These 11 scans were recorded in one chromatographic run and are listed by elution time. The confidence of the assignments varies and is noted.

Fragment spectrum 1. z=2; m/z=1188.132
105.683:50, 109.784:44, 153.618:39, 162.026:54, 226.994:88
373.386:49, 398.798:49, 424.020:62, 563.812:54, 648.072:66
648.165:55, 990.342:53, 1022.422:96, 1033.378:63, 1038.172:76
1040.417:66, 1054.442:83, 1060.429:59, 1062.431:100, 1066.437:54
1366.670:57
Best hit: no confident match

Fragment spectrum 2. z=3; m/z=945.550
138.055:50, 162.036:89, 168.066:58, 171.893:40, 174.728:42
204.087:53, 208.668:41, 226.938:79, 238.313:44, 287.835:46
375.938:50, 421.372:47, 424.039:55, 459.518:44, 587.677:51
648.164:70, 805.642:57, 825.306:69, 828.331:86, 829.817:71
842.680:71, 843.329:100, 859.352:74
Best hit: no confident match

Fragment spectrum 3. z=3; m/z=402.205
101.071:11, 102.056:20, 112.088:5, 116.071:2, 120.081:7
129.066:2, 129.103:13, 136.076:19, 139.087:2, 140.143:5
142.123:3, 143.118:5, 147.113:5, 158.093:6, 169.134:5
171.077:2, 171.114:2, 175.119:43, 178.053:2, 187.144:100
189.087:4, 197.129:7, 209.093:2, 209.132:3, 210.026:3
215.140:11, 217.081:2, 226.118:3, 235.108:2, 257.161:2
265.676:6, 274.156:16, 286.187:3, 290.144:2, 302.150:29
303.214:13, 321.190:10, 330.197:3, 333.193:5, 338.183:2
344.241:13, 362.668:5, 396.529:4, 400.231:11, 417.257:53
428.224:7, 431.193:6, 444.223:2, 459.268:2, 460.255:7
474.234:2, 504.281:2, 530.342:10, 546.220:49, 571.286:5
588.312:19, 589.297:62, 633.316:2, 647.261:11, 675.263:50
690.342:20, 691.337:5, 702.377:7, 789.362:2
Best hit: no reliable match

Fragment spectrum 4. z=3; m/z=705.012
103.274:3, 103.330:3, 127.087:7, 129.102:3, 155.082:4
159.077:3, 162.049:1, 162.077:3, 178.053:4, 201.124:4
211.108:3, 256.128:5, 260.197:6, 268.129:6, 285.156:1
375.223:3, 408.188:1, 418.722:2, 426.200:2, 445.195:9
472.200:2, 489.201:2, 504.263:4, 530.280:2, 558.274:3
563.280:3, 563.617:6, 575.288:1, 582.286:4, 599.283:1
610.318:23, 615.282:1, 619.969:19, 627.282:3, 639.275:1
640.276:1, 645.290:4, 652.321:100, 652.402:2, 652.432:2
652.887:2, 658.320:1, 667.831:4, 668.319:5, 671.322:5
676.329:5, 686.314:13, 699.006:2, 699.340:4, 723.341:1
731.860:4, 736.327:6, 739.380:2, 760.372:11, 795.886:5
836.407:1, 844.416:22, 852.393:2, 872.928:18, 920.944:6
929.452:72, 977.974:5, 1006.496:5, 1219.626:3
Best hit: no reliable match

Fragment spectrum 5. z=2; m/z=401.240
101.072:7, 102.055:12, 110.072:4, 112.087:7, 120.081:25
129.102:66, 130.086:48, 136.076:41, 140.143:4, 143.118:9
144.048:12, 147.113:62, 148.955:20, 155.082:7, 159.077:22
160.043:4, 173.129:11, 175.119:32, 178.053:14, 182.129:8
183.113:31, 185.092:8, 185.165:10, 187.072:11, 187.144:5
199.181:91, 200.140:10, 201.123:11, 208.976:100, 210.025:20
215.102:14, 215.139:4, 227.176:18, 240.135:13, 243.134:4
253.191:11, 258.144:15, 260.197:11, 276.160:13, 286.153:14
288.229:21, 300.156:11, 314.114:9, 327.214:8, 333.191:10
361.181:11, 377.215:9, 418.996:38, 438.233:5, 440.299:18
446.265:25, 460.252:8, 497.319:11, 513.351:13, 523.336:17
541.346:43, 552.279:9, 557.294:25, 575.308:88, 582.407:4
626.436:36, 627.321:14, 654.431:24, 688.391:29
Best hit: LIEGIEK
Confidence in the match: less likely
Other contenders: LIEGLEK, less likely; LLEGLEK, less likely; ILEGLEK, less likely
I/L variants: identical fragment masses.
Peaks accounted for (first sequence): 147.113 y1, 276.160 y2, 446.265 y4, 575.308 y5, 688.391 y6, 227.176 b2, 129.102 y1-H2O, 130.086 y1-NH3, 258.144 y2-H2O, 557.294 y5-H2O, 199.181 a2, 300.156 int. IEG, 102.055 imm(E)

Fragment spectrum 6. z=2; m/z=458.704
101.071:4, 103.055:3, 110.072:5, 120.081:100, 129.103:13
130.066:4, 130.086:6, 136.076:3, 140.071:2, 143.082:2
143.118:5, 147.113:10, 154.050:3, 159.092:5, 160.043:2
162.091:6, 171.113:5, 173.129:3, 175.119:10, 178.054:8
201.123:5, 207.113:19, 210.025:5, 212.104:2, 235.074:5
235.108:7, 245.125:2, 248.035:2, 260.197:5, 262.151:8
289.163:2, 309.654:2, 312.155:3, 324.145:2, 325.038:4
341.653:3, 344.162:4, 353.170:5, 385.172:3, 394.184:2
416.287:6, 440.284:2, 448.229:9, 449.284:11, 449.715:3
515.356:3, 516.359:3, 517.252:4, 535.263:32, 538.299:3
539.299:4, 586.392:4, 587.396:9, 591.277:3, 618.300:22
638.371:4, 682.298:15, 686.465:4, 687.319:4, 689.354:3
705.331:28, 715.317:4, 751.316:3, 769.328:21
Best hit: FSM(ox)SWSR
Confidence in the match: highly likely
Other contenders: -
Peaks accounted for: 175.119 y1, 262.151 y2, 448.229 y3, 535.263 y4, 682.298 y5, 341.653 y5++, 769.328 y6, 385.172 y6++, 235.108 b2, 245.125 y2-NH3, 517.252 y4-H2O, 618.300 y5-CH4SO, 309.654 y5-CH4SO++, 705.331 y6-CH4SO, 751.316 y6-H2O, 353.170 y6-CH4SO++, 207.113 a2, 235.074 int. SM(ox), 120.081 imm(F), 159.092 imm(W)

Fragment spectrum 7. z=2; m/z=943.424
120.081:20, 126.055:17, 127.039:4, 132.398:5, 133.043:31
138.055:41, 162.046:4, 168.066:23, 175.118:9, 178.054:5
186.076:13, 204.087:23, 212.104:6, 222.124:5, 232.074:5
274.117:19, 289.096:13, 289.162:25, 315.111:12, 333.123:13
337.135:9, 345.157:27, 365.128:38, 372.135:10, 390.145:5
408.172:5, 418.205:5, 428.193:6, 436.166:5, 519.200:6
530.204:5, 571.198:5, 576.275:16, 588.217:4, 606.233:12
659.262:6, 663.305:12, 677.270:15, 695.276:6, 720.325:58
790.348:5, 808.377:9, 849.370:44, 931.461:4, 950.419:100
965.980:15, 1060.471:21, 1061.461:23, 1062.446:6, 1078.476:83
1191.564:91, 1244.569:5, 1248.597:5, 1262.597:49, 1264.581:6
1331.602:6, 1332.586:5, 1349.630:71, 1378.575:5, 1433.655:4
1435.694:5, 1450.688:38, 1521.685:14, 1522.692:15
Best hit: FGC(cam)ATSALQTEGSGTEGGR
Confidence in the match: almost certain
Other contenders: -
Peaks accounted for: 175.118 y1, 289.162 y3, 418.205 y4, 576.275 y6, 663.305 y7, 720.325 y8, 849.370 y9, 950.419 y10, 1078.476 y11, 1191.564 y12, 1262.597 y13, 1349.630 y14, 1450.688 y15, 365.128 b3, 436.166 b4, 695.276 b7, 1060.471 y11-H2O, 1061.461 y11-NH3, 1433.655 y15-NH3, 519.200 b5-H2O, 606.233 b6-H2O, 677.270 b7-H2O, 790.348 b8-H2O, 337.135 a3, 408.172 a4, 232.074 int. C(cam)A, 289.096 int. GC(cam)A, 315.111 int. C(cam)AT-H2O, 333.123 int. C(cam)AT, 390.145 int. GC(cam)AT, 120.081 imm(F), 133.043 imm(C(cam))

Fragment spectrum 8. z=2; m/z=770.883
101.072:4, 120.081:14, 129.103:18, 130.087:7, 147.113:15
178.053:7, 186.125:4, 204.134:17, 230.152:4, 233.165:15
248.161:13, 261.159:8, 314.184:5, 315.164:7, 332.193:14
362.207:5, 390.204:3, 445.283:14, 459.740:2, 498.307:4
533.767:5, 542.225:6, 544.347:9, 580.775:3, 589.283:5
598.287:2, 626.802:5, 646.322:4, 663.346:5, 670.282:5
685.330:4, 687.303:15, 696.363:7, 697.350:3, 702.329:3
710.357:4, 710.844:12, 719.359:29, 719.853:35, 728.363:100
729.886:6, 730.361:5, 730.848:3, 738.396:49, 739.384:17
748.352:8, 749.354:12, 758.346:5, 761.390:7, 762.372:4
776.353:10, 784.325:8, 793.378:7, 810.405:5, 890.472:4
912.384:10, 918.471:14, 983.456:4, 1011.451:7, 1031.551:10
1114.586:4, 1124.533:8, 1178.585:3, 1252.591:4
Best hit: unknown

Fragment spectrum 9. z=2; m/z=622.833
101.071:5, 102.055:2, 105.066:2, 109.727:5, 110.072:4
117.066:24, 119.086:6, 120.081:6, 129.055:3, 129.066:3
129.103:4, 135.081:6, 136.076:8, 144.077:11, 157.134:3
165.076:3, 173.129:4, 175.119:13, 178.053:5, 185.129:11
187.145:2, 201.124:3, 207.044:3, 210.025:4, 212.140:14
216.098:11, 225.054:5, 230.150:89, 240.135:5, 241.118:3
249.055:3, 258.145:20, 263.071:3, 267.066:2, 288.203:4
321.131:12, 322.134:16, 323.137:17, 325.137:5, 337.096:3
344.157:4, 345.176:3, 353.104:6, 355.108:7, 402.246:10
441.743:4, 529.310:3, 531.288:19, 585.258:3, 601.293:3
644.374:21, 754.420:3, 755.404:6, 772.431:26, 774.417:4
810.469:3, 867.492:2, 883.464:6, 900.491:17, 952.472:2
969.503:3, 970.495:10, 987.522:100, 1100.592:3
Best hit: no reliable match

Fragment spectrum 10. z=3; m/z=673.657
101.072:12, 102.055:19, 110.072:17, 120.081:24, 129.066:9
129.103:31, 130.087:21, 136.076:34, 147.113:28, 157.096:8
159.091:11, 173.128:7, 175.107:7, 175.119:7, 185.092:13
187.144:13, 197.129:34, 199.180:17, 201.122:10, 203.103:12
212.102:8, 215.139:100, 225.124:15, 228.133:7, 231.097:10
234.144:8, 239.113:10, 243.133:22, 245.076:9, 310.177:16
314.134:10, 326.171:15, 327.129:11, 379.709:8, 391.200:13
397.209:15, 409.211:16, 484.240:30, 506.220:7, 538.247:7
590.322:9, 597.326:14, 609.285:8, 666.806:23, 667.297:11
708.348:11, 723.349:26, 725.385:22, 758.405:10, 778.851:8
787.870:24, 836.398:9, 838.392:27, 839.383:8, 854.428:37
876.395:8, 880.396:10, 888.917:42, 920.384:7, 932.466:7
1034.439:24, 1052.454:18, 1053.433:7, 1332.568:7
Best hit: unknown

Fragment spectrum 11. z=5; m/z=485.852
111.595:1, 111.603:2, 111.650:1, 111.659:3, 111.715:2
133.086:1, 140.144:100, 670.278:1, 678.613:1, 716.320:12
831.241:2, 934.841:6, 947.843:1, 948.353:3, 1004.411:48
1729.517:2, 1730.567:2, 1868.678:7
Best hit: no peptide assigned

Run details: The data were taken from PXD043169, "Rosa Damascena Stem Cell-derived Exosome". The origin of the sample is Rosa x damascena. Sample conditions: material: stem cell-derived exosome; extract: SDS-PAGE in-gel tryptic digest. The enzyme used for digestion was trypsin. Source instrument: Q Exactive.